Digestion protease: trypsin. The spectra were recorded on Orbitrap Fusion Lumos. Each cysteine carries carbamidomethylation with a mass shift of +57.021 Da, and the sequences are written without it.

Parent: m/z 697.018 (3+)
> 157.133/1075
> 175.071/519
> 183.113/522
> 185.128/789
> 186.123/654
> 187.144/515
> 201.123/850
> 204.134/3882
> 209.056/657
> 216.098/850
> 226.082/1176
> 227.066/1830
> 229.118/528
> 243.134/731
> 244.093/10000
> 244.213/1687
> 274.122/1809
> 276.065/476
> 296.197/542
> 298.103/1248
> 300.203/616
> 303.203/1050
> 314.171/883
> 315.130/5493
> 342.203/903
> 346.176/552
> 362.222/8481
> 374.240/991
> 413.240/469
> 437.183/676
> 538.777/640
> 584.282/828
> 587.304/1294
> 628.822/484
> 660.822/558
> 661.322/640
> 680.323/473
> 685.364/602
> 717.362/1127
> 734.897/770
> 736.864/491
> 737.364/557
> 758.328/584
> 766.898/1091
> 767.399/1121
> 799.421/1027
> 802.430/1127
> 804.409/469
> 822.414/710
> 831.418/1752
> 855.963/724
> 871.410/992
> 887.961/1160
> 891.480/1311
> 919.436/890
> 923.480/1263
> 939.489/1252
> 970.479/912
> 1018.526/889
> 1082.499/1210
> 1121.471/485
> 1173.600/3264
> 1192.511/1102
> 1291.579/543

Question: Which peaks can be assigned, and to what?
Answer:
internal AL-CO 157.133
internal AL 185.128
y2-H2O 186.123
internal EV-CO 201.123
y2 204.134
a2 216.098
b2-H2O 226.082
b2-NH3 227.066
internal EV 229.118
internal LE 243.134
b2 244.093
b3-NH3 298.103
y3 303.203
internal ALE 314.171
b3 315.130
internal LEV 342.203
y4 374.240
internal ALEV 413.240
y10++ 538.777
y11++ 587.304
y12-CH4SO++ 628.822
y12++ 660.822
y12++ 13C 661.322
y13-CH4SO++ 685.364
y13++ 717.362
y14-CH4SO++ 734.897
y14++ 766.898
y14++ 13C 767.399
y15-CH4SO++ 799.421
y8 802.430
y15-H2O++ 822.414
y15++ 831.418
y16-CH4SO++ 855.963
y16++ 887.961
y17-CH4SO++ 891.480
y17++ 923.480
y9 939.489
y11 1173.600

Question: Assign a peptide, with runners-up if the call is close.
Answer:
#1 DQALEVLM(+15.99)PHHGELEAVGK (prob. 0.99)

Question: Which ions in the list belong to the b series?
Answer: b2 and b3.

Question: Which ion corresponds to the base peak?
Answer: The peak at m/z 244.093 is assigned to b2, which represents the first 2 residues (DQ), charge 1+.